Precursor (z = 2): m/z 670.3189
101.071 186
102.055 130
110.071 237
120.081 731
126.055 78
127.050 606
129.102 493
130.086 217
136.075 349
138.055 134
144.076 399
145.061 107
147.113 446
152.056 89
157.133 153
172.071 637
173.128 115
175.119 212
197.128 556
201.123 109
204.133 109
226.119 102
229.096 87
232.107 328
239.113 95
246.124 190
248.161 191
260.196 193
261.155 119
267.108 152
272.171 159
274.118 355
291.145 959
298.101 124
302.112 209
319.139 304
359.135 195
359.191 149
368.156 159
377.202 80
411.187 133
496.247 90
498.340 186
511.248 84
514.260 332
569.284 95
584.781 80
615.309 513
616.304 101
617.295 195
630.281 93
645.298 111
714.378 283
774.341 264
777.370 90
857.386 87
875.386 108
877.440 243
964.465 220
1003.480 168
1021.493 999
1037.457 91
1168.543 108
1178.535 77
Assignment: (cam)-NFGSYVTHETK
Certainty: 0.70
Competing matches: none
Precursor neutral mass: 1338.623 Da
Ion assignments: imm(E) = 102.055, imm(H) = 110.071, imm(F) = 120.081, internal GS-H2O = 127.050, y1-H2O = 129.102, y1-NH3 = 130.086, imm(Y) = 136.075, a1 = 144.076, internal GS = 145.061, y1 = 147.113, b1 = 172.071, internal VT-CO = 173.128, internal VT = 201.123, internal TH = 239.113, y2 = 248.161, internal HE = 267.108, a2 = 291.145, b2-NH3 = 302.112, b2 = 319.139, b3-NH3 = 359.135, y3-H2O = 359.191, internal THE = 368.156, y3 = 377.202, y4-H2O = 496.247, y9++ = 511.248, y4 = 514.260, y10++ = 584.781, y5 = 615.309, y6 = 714.378, y7 = 877.440, y8 = 964.465, y9-H2O = 1003.480, y9 = 1021.493

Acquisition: The origin of the sample is Mus musculus. Recorded for this sample: genotype: wild type. Protease used: trypsin. How were the spectra acquired? On Q Exactive Plus, using HCD.